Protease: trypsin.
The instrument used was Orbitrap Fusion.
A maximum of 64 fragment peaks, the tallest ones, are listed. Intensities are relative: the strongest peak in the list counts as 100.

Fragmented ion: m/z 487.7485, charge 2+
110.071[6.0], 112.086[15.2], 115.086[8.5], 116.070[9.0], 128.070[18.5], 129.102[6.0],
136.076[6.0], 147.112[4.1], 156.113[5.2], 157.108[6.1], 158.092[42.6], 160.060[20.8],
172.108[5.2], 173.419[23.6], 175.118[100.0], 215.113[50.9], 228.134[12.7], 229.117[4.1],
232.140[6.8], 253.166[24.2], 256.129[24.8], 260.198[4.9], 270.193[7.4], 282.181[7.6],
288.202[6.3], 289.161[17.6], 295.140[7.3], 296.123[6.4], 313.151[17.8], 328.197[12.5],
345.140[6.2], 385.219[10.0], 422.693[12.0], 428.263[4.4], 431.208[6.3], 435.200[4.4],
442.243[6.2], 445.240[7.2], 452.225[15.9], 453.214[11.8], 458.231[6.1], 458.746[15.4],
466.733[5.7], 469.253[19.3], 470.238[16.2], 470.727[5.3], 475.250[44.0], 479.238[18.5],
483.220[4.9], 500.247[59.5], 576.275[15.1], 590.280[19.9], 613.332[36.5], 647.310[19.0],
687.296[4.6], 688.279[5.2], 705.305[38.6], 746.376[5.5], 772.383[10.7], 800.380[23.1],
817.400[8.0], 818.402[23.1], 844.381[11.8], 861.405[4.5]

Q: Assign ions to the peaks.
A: 175.118: y1 +R | 289.161: y2 +N | 576.275: y5 +TAD | 647.310: y6 +A | 746.376: y7 +V | 861.405: y8 +S[Formyl] | 431.208: y8^2 | 229.117: b2 +LS[Formyl] | 800.380: b8 | 157.108: y1-H2O | 158.092: y1-NH3 | 844.381: y8-NH3 | 422.693: y8-NH3^2 | 772.383: a8 | 479.238: precursor-NH3^2 | 112.086: imm R-NH3

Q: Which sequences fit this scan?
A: LS[Formyl]VATADNR
Assignment confidence: probable, 85%
Alternative assignments: [Formyl]-LSVATADNR - unlikely, 5%